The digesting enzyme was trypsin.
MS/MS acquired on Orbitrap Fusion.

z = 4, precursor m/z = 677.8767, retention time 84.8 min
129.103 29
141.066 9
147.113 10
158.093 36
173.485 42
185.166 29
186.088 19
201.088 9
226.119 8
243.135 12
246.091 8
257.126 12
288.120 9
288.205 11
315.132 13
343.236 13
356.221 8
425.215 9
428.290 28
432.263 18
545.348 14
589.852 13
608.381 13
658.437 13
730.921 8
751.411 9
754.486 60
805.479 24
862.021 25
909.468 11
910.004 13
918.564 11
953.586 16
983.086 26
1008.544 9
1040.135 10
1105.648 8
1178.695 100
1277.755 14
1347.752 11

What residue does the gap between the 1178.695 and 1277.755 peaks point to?
A difference of 99.060 is observed; it matches valine (V), residue mass 99.068.

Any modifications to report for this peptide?
Modifications to report: none.

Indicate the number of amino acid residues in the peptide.
Number of residues: 25.

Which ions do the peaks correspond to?
- 147.11: y1
- 428.29: y4
- 754.49: y7
- 953.59: y9
- 1178.70: y11
- 589.85: y11^2
- 1277.76: y12
- 805.48: y15^2
- 862.02: y16^2
- 918.56: y17^2
- 983.09: y18^2
- 186.09: b2
- 257.13: b3
- 129.10: y1-H2O
- 158.09: a2
- 201.09: int. AE
- 226.12: int. PQ
- 243.14: int. LE
- 246.09: int. NM
- 315.13: int. AEN
- 356.22: int. LEI
- 425.22: int. PQAQ
- 432.26: int. GFKV
- 608.38: int. PTKPAL

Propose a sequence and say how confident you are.
NAAENMLEILGFKVPQAQPTKPALK, probability 0.99